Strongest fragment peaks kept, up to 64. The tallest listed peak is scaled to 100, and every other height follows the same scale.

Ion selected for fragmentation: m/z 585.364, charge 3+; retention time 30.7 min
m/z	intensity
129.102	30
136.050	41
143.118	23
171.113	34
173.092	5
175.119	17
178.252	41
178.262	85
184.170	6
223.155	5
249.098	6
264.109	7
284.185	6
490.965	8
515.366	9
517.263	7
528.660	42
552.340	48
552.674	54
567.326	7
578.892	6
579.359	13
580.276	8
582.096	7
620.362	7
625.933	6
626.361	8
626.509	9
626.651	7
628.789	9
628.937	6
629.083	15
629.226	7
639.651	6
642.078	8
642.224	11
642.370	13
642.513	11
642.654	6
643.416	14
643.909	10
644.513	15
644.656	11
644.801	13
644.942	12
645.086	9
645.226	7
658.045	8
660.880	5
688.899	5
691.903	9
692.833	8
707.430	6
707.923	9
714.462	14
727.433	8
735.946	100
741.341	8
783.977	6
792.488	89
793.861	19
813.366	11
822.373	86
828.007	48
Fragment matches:
143.12 a2
171.11 b2
175.12 y1
490.97 y13 3+
515.37 y4
528.66 y14 3+
552.34 y15 3+
552.67 y15 3+ isotope
579.36 y10 2+
620.36 b12 2+
707.43 y12 2+
714.46 y6
727.43 y13-NH3 2+
735.95 y13 2+
783.98 y14-NH3 2+
792.49 y14 2+
828.01 y15 2+
Peptide call: VAIGQKRSTVAQLVKR (confidence 99%)
PTMs: none
Theoretical neutral mass: 1753.0686 Da
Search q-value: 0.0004
Organism: Homo sapiens
Observed mass: 1753.070 Da
Residues whose order the peaks leave open: Q5-K6, R7-V10, A11-Q12, L13-K15

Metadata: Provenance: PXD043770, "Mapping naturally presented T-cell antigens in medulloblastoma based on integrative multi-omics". The sample under study is from Homo sapiens. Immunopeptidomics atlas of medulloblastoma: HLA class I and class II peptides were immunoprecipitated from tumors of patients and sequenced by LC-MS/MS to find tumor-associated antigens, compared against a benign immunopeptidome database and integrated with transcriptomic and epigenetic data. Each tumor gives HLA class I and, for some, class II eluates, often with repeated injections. The sample: material: brain tumor tissue; clinical group: medulloblastoma; extract: HLA class II immunoprecipitation (Tü39 and L243). No enzymatic digestion preceded the measurement of these peptides. Setup: Orbitrap Fusion Lumos, HCD.